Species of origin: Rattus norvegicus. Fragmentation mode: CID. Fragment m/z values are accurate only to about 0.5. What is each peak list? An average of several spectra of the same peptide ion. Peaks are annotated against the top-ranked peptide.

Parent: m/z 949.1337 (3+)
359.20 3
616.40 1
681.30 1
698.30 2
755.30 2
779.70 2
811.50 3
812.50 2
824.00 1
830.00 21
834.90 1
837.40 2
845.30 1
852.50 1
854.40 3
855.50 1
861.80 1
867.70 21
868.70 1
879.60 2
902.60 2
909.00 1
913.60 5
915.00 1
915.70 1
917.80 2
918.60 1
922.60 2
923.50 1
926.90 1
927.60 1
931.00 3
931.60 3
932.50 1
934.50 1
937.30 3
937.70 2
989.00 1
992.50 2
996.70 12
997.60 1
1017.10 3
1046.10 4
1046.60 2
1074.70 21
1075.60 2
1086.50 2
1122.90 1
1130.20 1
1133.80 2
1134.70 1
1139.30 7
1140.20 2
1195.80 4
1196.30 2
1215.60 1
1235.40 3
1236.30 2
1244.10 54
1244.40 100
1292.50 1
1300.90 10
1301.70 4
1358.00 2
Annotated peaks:
- 1244.10: y22 2+
- 830.00: y22 3+
- 867.70: y23 3+ or b16-H2O 2+
- 1074.70: y19 2+
- 996.70: y17 2+
- 1300.90: y23 2+
- 1046.10: y18 2+
- 1195.80: y21 2+
- 359.20: b3
- 854.40: b8
- 1358.00: y24 2+
- 855.50: b8 isotope
Best candidate: MNLPLEGVSTDSTLFFNTYVHFQGK - firm, 99%
Theoretical neutral mass: 2844.3793 Da
Backbone bonds with an ion: 7 of 24
From protein: Angiotensinogen (Agt, P01015)
Residues: 254-278
Taxon: Rattus norvegicus
Order not shown by the fragments: L5-E6, S9-K25